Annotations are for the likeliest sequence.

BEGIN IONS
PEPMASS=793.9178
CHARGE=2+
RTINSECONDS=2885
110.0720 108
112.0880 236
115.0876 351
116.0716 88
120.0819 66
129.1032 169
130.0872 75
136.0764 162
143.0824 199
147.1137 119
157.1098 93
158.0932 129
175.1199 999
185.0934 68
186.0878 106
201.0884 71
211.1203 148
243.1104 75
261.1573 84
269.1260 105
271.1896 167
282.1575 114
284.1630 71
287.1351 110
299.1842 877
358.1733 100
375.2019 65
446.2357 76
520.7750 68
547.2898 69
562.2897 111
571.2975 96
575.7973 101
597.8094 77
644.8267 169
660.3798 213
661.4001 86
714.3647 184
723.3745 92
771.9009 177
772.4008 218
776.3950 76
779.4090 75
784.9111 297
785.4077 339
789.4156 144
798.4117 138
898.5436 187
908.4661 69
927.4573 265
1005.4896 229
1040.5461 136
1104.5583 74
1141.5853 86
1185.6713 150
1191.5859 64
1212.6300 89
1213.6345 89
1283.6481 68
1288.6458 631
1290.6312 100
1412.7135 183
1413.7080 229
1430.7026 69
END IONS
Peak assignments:
| m/z | ion |
|---|---|
| 175.1199 | y1 |
| 375.2019 | y3 |
| 446.2357 | y4 |
| 547.2898 | y5 |
| 660.3798 | y6 |
| 789.4156 | y7 |
| 1005.4896 | y9 |
| 1104.5583 | y10 |
| 1191.5859 | y11 |
| 1288.6458 | y12 |
| 644.8267 | y12^2 |
| 143.0824 | b2 |
| 299.1842 | b3 |
| 798.4117 | b8 |
| 927.4573 | b9 |
| 1040.5461 | b10 |
| 520.7750 | b10^2 |
| 1141.5853 | b11 |
| 571.2975 | b11^2 |
| 1212.6300 | b12 |
| 1283.6481 | b13 |
| 1412.7135 | b14 |
| 157.1098 | y1-H2O |
| 158.0932 | y1-NH3 |
| 287.1351 | y2-NH3 |
| 358.1733 | y3-NH3 |
| 714.3647 | y13-NH3^2 |
| 282.1575 | b3-NH3 |
| 562.2897 | b11-H2O^2 |
| 597.8094 | b12-H2O^2 |
| 115.0876 | a2 |
| 271.1896 | a3 |
| 784.9111 | parent-H2O^2 |
| 785.4077 | parent-NH3^2 |
| 185.0934 | internal-PS |
| 201.0884 | internal-AE |
| 284.1630 | internal-PSV |
| 112.0880 | imm(R-NH3) |
| 1213.6345 | b12 iso1 |
| 1413.7080 | b14 iso1 |
Candidate: AARPSVSEELTAAER
Chance of being right: 0.99
Modified residues: none
Molecular formula: C65H111N21O25
Calculated mass: 1585.8060 Da
Bond coverage: 12 of 14
From protein: Uncharacterized protein C1orf53 (C1orf53, Q5VUE5)
Residues: 63-77
Organism: Homo sapiens
Measured neutral mass: 1585.821 Da
Order not fixed by the main ion series: S7-E8

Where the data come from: The sample originates from Homo sapiens. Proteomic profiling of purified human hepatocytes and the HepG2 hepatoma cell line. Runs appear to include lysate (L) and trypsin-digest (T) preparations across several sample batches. Experimental condition: method: Q Exactive, LC-MS/MS. The proteins underwent trypsin digestion. Fragmentation type: HCD.